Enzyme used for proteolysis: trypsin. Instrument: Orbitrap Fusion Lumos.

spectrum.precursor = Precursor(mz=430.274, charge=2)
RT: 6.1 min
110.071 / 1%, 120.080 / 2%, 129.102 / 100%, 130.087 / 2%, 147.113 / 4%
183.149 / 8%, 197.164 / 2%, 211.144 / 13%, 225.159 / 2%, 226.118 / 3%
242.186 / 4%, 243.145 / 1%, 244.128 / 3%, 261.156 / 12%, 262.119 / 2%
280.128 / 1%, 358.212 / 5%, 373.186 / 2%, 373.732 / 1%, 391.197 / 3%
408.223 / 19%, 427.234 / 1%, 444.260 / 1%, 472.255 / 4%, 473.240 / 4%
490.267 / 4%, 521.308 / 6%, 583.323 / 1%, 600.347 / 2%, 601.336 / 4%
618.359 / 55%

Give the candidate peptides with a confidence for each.
LKPLFNK
Confidence: very high

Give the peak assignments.
120.08 [imm(F)]; 129.10 [y1-H2O]; 130.09 [y1-NH3]; 147.11 [y1]; 183.15 [int(PL-CO)]; 211.14 [int(PL)]; 225.16 [b2-NH3]; 242.19 [b2]; 243.15 [y2-H2O]; 244.13 [y2-NH3]; 261.16 [y2]; 262.12 [int(FN)]; 358.21 [int(PLF)]; 373.73 [y6(2+)]; 391.20 [y3-NH3]; 408.22 [y3]; 472.26 [int(PLFN)]; 521.31 [y4]; 601.34 [y5-NH3]; 618.36 [y5]

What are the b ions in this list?
b2.